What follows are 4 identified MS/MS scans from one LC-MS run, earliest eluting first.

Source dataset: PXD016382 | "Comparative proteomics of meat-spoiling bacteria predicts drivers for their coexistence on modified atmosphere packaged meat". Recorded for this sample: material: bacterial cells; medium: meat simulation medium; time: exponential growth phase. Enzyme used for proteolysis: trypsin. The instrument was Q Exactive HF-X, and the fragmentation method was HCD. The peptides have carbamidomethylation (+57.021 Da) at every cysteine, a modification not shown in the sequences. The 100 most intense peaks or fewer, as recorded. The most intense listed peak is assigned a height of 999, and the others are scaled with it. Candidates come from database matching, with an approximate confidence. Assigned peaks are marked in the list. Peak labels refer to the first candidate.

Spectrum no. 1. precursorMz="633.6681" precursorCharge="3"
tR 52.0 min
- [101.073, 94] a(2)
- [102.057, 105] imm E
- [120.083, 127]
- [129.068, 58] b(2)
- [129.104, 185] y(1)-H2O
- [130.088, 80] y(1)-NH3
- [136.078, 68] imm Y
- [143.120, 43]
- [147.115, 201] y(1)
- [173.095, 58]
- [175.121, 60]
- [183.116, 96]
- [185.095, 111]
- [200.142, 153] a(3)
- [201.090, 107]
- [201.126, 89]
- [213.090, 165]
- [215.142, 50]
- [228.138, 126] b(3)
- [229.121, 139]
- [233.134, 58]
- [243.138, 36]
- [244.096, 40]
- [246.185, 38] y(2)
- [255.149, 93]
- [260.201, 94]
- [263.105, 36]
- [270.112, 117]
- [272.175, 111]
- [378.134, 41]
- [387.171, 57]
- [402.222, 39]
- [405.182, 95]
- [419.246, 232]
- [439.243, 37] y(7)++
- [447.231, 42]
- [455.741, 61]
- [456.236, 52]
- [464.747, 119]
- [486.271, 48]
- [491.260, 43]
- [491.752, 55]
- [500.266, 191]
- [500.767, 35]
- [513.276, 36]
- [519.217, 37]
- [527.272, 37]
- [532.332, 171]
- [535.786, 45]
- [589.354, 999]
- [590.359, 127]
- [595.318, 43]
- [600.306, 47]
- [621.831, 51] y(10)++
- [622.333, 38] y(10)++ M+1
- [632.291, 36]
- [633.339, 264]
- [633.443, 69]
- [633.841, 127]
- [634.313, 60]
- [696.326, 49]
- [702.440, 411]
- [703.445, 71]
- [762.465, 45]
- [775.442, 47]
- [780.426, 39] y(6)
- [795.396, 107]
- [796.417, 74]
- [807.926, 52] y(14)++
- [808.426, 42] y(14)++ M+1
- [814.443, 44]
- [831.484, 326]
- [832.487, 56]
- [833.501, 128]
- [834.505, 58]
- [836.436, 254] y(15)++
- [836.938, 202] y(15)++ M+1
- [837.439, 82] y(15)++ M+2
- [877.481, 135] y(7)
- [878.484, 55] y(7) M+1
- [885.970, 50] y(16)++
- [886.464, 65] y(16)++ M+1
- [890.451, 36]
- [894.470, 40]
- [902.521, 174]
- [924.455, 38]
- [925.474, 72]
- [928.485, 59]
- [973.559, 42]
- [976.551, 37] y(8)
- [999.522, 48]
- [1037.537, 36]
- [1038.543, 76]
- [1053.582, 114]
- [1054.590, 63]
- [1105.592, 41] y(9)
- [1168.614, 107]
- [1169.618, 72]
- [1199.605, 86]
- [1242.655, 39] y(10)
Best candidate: GAVGGMLAHEVPYEELVK
Confidence: almost certain, 99%
Bonds covered: 10 of 17; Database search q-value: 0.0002; Source protein: Peptidase U32 (yrrN, A0A1D2L7X8); Protein's organism: Brochothrix thermosphacta
Further peaks fit a co-eluting peptide: IDIKNETNAAELGIFPR (3+, m/z 634.35): 175.121 = y(1) | 229.121 = b(2) | 272.175 = y(2) | 419.246 = y(3) | 532.332 = y(4) | 589.354 = y(5) | 702.440 = y(6) | 814.443 = b(7) | 831.484 = y(7) | 902.521 = y(8) | 928.485 = b(8) | 973.559 = y(9) | 999.522 = b(9) | 1199.605 = b(11)

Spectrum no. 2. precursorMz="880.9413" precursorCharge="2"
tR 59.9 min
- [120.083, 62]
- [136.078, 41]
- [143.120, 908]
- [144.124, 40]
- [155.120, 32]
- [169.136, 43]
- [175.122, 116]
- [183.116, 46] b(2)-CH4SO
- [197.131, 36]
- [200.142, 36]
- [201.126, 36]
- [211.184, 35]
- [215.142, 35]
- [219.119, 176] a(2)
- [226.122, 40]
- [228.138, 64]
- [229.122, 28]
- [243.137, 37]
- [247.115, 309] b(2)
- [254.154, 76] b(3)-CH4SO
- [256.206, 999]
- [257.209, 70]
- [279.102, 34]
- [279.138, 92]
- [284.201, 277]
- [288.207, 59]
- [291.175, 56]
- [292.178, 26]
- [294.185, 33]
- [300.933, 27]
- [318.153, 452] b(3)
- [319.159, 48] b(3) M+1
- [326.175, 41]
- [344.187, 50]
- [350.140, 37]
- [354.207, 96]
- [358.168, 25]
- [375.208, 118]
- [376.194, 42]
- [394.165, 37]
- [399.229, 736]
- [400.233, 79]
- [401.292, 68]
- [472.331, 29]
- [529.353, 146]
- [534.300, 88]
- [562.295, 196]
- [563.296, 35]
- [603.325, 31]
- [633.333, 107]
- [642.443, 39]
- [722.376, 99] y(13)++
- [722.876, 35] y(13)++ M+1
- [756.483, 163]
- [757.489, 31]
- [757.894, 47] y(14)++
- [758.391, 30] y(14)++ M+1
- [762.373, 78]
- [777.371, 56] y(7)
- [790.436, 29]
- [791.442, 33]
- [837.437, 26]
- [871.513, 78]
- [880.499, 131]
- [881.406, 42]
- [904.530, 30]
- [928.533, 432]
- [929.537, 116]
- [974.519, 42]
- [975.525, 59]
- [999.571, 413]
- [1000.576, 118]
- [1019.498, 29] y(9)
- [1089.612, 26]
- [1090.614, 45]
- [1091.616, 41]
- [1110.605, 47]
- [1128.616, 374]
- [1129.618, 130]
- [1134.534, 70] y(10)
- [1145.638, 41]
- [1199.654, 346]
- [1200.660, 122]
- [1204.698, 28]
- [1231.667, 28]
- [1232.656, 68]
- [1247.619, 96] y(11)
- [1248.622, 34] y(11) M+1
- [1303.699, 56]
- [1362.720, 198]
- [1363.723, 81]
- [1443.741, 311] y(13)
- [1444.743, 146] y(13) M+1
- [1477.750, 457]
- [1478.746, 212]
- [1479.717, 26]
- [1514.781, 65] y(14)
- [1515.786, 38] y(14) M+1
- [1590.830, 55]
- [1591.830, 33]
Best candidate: M(ox)VAPVLDEISEELGDK
Confidence: highly likely, 90%
Bonds covered: 6 of 15; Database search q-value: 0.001; Source protein: Thioredoxin (trxA, A0A1D2K295); Protein's organism: Brochothrix thermosphacta

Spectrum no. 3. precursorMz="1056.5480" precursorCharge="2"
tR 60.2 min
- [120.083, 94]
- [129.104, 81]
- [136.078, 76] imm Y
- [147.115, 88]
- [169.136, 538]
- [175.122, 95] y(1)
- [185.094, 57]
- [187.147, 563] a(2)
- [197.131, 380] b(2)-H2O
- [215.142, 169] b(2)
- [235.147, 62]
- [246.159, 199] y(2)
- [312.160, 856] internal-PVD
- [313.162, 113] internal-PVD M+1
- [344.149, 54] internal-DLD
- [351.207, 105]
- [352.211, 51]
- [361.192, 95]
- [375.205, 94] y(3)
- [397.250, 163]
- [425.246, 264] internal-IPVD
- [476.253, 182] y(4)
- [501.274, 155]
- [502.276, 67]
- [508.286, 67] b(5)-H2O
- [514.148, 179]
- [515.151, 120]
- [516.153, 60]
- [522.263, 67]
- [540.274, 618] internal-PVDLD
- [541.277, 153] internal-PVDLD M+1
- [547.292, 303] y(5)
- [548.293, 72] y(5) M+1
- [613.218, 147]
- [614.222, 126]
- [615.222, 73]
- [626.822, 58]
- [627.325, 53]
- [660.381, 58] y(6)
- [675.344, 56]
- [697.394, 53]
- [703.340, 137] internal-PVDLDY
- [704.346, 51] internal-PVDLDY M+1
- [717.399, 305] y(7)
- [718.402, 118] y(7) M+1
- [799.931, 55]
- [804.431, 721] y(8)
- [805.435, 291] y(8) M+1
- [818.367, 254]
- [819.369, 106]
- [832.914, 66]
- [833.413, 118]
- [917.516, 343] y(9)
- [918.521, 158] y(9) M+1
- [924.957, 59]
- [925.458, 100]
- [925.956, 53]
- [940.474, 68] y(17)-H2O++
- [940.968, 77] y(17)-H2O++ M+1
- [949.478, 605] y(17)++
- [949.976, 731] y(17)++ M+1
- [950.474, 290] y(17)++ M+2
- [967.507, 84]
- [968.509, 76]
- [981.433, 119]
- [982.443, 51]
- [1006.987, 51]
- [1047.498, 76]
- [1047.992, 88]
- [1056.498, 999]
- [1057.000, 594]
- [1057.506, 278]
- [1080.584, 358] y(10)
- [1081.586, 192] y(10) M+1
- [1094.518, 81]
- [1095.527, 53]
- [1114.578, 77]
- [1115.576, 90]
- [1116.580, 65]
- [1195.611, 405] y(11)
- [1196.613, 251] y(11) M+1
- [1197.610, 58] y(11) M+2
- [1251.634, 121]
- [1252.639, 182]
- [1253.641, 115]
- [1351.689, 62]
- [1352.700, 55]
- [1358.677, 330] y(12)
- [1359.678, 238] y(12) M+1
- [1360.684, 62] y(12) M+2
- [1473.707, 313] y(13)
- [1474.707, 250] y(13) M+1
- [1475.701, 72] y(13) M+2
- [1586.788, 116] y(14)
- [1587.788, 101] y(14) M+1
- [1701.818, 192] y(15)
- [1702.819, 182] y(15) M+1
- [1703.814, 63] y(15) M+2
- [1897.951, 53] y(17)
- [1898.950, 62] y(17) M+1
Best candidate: TIPVDLDYDYISGLATEAR
Confidence: almost certain, 99%
Bonds covered: 16 of 18; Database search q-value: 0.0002; Source protein: tRNA uridine 5-carboxymethylaminomethyl modification enzyme MnmG (trmF, A0A1D2KGJ1); Protein's organism: Brochothrix thermosphacta

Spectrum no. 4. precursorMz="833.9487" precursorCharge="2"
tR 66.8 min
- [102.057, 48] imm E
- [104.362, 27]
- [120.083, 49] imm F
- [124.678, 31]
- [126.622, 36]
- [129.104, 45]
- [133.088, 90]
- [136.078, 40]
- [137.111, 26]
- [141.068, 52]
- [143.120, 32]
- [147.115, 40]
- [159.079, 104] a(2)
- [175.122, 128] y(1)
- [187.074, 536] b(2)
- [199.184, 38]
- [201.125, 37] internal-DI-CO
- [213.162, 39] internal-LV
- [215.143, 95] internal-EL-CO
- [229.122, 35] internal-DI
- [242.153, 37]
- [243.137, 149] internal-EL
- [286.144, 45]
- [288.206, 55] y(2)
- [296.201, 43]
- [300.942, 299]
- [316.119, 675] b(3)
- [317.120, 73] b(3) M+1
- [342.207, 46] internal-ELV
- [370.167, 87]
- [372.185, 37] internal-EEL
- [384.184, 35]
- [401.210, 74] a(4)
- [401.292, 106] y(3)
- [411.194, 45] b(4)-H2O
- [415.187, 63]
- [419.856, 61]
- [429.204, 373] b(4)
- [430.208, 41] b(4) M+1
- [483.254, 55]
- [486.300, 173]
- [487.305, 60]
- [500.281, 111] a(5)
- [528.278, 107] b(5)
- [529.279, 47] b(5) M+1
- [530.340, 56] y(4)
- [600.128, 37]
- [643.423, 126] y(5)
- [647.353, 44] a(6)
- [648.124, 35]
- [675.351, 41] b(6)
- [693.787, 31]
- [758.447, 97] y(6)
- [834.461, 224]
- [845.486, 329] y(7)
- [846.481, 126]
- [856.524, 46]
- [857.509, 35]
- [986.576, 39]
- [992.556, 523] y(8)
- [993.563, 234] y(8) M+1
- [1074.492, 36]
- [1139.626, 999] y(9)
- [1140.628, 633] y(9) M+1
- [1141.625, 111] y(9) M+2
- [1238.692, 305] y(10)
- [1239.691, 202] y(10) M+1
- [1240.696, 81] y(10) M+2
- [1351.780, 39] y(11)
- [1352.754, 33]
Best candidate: GEELVFFSDIELLR
Confidence: almost certain, 99%
Bonds covered: 12 of 13; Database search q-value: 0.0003; Source protein: Uncharacterized protein (BTBSAS_310002, A0A2X0QK91); Protein's organism: Brochothrix thermosphacta